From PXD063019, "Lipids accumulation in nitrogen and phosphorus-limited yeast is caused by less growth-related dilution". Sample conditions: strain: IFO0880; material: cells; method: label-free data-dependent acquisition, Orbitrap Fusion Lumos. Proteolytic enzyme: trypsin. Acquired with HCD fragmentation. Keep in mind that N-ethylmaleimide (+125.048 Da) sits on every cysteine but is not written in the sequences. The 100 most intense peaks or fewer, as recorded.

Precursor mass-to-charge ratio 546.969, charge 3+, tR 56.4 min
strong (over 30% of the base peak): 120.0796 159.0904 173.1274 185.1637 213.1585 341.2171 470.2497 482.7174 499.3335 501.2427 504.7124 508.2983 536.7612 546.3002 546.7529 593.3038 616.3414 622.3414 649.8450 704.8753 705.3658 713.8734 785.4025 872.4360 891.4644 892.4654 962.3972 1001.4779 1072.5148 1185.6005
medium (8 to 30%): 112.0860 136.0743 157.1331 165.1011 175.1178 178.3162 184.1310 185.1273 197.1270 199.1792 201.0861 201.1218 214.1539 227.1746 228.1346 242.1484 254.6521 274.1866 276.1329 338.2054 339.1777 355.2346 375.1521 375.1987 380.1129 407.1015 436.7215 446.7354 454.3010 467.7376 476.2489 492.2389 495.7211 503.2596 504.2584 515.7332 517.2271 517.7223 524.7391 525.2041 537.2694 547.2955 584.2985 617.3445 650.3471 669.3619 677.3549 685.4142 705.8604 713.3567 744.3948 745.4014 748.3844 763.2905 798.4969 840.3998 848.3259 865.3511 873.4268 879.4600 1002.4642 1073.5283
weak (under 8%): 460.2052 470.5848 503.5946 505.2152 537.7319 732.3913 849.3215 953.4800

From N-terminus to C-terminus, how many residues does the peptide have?
A total of 14 residues.

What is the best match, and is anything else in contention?
IVQLLAESYNPHVR
Confidence in the match: almost certain, 99%
Other possibilities: nothing close

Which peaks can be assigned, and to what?
y1 175.1178, y2 274.1866, y4 508.2983, y4^2 254.6521, y5 622.3414, y6 785.4025, y7 872.4360, y7^2 436.7215, y8 1001.4779, y8^2 501.2427, y9 1072.5148, y9^2 536.7612, y10 1185.6005, y10^2 593.3038, y11^2 649.8450, y12^2 713.8734, b2 213.1585, b3 341.2171, b4 454.3010, y8-18^2 492.2389, y10-18^2 584.2985, y12-18^2 704.8753, y12-17^2 705.3658, a2 185.1637, int(LA-28) 157.1331, int(LA) 185.1273, int(LL-28) 199.1792, int(AE) 201.0861, int(QL-28) 214.1539, int(LL) 227.1746, int(VQ) 228.1346, int(QL) 242.1484, int(QLL) 355.2346, immonium R-17 112.0860, immonium Y 136.0743, y11^2 isotope 650.3471
Likely interfering peptide: SLFQLQAER, charge 2, m/z 546.29; its peaks: b2 201.1218, y3 375.1987, b4 476.2489, y4 503.2596, y5 616.3414, y6 744.3948, y7 891.4644